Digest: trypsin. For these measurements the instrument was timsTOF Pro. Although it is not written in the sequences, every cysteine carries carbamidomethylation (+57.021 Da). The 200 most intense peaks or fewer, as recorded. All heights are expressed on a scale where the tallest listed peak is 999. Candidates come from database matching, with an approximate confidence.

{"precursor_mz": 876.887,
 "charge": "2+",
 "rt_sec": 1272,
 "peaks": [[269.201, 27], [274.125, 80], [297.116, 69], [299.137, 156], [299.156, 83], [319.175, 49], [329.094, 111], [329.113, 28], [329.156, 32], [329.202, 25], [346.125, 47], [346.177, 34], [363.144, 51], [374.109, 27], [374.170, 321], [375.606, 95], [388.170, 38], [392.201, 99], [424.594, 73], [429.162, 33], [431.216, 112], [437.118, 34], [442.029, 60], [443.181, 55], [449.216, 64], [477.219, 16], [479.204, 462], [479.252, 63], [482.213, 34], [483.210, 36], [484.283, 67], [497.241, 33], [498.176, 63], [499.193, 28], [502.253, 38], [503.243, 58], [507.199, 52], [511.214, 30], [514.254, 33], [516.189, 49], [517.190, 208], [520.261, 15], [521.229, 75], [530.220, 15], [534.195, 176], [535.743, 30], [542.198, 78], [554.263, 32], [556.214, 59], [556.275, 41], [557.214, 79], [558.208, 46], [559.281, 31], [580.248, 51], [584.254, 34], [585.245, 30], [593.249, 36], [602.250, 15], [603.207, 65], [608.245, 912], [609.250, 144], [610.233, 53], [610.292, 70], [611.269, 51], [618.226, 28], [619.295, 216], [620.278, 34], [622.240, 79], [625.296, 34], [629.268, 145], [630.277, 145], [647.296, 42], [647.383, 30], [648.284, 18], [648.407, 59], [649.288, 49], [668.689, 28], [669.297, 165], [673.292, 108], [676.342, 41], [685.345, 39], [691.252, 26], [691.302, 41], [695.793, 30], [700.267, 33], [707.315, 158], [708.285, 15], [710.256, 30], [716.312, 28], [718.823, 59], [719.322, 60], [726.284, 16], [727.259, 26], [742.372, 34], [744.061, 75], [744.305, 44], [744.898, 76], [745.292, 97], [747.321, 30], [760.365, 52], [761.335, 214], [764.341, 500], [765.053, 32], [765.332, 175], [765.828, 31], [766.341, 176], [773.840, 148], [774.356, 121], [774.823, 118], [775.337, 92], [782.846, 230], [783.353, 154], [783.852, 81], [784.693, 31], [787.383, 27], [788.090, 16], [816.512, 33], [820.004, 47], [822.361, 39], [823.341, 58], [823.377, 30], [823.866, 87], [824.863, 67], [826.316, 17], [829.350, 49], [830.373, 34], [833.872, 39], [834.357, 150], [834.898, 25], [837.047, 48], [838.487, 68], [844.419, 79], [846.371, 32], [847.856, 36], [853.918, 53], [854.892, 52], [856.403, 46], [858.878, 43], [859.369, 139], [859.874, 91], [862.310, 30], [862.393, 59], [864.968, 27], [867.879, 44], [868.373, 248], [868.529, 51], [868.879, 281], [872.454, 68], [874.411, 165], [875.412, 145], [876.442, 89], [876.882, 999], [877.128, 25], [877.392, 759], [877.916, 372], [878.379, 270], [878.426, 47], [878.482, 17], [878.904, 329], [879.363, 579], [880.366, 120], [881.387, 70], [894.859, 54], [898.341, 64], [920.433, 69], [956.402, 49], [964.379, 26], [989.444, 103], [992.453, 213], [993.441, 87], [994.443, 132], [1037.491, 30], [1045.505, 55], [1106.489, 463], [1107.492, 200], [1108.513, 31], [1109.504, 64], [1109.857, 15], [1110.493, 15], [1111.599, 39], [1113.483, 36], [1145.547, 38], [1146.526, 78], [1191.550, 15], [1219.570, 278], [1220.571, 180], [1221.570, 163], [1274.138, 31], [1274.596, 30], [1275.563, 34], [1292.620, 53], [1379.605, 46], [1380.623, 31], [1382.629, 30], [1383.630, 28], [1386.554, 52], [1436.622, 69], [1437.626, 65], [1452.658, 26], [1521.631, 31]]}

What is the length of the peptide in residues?
It contains 16 residues.

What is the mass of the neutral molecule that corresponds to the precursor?
By the relation M = (m/z − 1.00728) × 2, M is 1751.759 Da.

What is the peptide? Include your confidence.
1. STQGCLNLDGVECSGR (0.99)

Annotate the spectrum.
274.125 CL internal, 299.137 b3-H2O, 319.175 y3, 374.170 b4, 479.204 y4, 516.189 b5-H2O, 534.195 b5, 608.245 y5, 609.250 y5 iso1, 610.292 y11++, 629.268 b6-H2O, 647.296 b6, 707.315 y6, 718.823 y13++, 719.322 y13++ iso1, 744.305 b7-NH3, 747.321 y7-NH3, 761.335 b7, 764.341 y7, 773.840 y14-H2O++, 782.846 y14++, 783.353 y14++ iso1, 783.852 y14++ iso2, 856.403 b8-H2O, 867.879 prec-H2O++, 868.373 prec-NH3++, 868.879 prec-NH3++ iso1, 874.411 b8, 875.412 b8 iso1, 876.882 prec++, 879.363 y8, 880.366 y8 iso1, 989.444 b9, 992.453 y9, 1106.489 y10, 1107.492 y10 iso1, 1145.547 b11, 1219.570 y11, 1220.571 y11 iso1, 1221.570 y11 iso2, 1379.605 y12, 1436.622 y13, 1437.626 y13 iso1, 1521.631 b14